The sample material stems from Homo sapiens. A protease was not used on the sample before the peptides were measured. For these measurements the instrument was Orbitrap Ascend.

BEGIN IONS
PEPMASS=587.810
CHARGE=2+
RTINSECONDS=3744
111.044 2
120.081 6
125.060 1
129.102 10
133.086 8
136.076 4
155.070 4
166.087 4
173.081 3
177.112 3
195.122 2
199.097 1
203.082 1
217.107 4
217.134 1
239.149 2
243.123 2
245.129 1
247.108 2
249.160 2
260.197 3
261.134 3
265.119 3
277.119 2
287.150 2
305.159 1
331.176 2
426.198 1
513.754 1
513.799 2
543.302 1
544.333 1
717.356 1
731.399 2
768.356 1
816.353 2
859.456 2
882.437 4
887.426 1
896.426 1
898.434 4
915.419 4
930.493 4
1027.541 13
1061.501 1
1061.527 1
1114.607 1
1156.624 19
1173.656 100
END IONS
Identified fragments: 260.197 (y2 +KL); 731.399 (y6); 859.456 (y7 +Q); 930.493 (y8 +A); 1027.541 (y9 +P); 245.129 (b2 +FP); 816.353 (b7); 915.419 (b8 +V); 513.754 (b9-NH3(2+)); 217.134 (a2); 887.426 (a8); 120.081 (imm(F))
Peptide: FPAQEENVKL
Confidence: 99%
Modified residues: none
Theoretical neutral mass: 1173.6030 Da
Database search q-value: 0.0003
Protein: Protein C-mannosyl-transferase DPY19L3 (DPY19L3, Q6ZPD9)
Species: Homo sapiens
Neutral mass: 1173.605 Da